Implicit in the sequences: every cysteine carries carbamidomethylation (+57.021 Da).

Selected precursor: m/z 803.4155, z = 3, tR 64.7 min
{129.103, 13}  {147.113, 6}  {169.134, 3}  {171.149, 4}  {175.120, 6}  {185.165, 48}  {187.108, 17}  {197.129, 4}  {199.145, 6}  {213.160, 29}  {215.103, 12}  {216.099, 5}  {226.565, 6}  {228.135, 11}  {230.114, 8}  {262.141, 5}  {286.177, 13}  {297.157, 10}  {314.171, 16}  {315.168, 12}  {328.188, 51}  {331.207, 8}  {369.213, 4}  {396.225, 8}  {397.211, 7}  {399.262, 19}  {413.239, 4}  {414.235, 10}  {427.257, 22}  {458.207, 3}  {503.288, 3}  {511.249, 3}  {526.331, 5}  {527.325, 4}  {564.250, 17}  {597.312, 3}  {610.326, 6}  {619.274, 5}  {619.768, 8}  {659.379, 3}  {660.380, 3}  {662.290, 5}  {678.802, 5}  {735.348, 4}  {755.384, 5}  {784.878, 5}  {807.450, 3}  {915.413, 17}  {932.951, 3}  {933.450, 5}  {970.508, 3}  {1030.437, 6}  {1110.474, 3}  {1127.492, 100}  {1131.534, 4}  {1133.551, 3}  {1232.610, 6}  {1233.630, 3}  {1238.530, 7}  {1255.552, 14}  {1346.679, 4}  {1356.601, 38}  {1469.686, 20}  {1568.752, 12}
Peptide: LVDVVQSVVITQPDCGTHEGVR (99%)
PTMs: only the fixed ones
Formula: C102H170N30O35S
Theoretical neutral mass: 2407.2166 Da
Explained intensity: 84%
Source protein: DNA-directed RNA polymerase subunit beta' (rpoC, H9UF08)
Neutral mass: 2407.225 Da
Residues whose order the peaks leave open: L1-V2, V5-V8, G16-T17, H18-E19, G20-V21
Annotation: 171.149 -> internal VV-CO, 175.120 -> y1+, 185.165 -> a2+, 187.108 -> internal SV, 199.145 -> internal VV, 213.160 -> b2+, 215.103 -> internal VD, 216.099 -> internal QS, 228.135 -> internal VQ, 230.114 -> internal TQ, 286.177 -> internal SVV, 297.157 -> internal VQS-H2O, 314.171 -> internal VDV, 315.168 -> internal VQS, 328.188 -> b3+, 331.207 -> y3+, 399.262 -> a4+, 413.239 -> internal VDVV, 414.235 -> internal VVQS, 427.257 -> b4+, 458.207 -> y8++, 564.250 -> y10++, 597.312 -> y5+, 619.274 -> y11-H2O++, 619.768 -> y11-NH3++, 678.802 -> y12++, 735.348 -> y13++, 755.384 -> y7+, 784.878 -> y14++, 915.413 -> y8+, 932.951 -> y17-H2O++, 933.450 -> y17-NH3++, 1030.437 -> y9+, 1110.474 -> y10-NH3+, 1127.492 -> y10+, 1238.530 -> y11-NH3+, 1255.552 -> y11+, 1356.601 -> y12+, 1469.686 -> y13+, 1568.752 -> y14+

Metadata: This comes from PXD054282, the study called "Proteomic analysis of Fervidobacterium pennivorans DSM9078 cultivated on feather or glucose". The sample was prepared from Fervidobacterium pennivorans DSM 9078. Sample details: strain: DSM 9078; genome: CP003260. Protease for the digest: trypsin. The measurements were made on Orbitrap Exploris 480.